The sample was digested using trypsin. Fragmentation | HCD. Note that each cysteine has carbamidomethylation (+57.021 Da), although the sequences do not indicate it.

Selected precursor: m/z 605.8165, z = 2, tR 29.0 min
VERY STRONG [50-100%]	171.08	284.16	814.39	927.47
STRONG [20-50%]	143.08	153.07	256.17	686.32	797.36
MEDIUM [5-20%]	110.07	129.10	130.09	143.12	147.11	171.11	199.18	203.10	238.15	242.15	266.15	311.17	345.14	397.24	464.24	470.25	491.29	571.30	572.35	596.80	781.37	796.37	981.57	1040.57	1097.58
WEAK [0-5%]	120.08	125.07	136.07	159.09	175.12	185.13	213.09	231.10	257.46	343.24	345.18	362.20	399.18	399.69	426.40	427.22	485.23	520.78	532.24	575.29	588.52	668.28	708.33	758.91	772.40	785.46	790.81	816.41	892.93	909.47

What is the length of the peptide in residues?
Residue count: 10.

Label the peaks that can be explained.
110.07: immonium H; 129.10: y1-H2O; 130.09: y1-NH3; 143.08: a2; 143.12: internal GI-CO; 147.11: y1; 153.07: b2-H2O; 159.09: immonium W; 171.08: b2; 171.11: internal GI; 242.15: internal IQ; 256.17: a3; 266.15: b3-H2O; 284.16: b3; 345.14: internal QDT; 397.24: b4; 399.18: y6-NH3 2+; 464.24: y7 2+; 470.25: y3; 520.78: y8 2+; 571.30: y4; 596.80: precursor-H2O 2+; 686.32: y5; 796.37: y6-H2O; 797.36: y6-NH3; 814.39: y6; 909.47: y7-H2O; 927.47: b8; 1040.57: y8; 1097.58: y9

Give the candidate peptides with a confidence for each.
{"[Acetyl]-AGIIQDTWHK": "99%"}

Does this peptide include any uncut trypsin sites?
It has none.

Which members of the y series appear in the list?
y1, y3, y4, y5, y6, y7, y8 and y9.

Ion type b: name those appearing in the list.
b2, b3, b4 and b8.

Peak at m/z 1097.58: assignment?
m/z 1097.58 represents y9, namely the last 9 residues (GIIQDTWHK), charge 1+.